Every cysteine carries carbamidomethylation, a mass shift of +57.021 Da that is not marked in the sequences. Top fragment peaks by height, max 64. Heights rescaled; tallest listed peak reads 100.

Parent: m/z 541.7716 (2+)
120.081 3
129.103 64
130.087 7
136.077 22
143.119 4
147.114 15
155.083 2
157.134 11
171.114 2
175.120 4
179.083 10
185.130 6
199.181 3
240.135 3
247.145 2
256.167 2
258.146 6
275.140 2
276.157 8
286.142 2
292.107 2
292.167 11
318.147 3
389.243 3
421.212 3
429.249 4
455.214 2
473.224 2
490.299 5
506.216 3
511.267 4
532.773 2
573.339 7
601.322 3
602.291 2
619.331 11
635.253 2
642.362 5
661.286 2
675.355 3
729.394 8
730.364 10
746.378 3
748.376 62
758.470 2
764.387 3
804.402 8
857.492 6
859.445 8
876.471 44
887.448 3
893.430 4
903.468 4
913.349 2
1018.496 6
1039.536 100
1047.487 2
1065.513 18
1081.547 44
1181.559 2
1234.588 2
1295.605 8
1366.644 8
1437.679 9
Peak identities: y(1)-H2O (129.103) | y(1)-NH3 (130.087) | imm Y (136.077) | y(1) (147.114) | a(1) (179.083) | y(2)-H2O (258.146) | y(2) (276.157) | b(2)-NH3 (318.147) | y(3) (389.243) | int. EETI (473.224) | precursor-H2O++ (532.773) | y(5)-H2O (601.322) | y(5) (619.331) | y(6)-H2O (730.364) | y(6) (748.376) | y(7)-NH3 (859.445) | y(7) (876.471)
Peptide: (carb)-YKEETIEK (85%)
PTMs: carbamylation on the N-terminus
Molecular formula: C47H75N11O18
Theoretical neutral mass: 1081.5292 Da
Precursor error: -0.5 ppm
Share of listed intensity explained: 45%
Cleavages seen: 6 of 7
Source protein: Large ribosomal subunit protein uL24 (RPL26, P61254)
Position in protein: 135-142

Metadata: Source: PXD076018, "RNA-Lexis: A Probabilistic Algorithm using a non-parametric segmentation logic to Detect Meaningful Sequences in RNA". Sample: Homo sapiens. Digestion: trypsin. Mass spectrometer: Orbitrap Exploris 480. Multiply charged fragments may be listed at their singly charged m/z, since the data were charge-deconvoluted.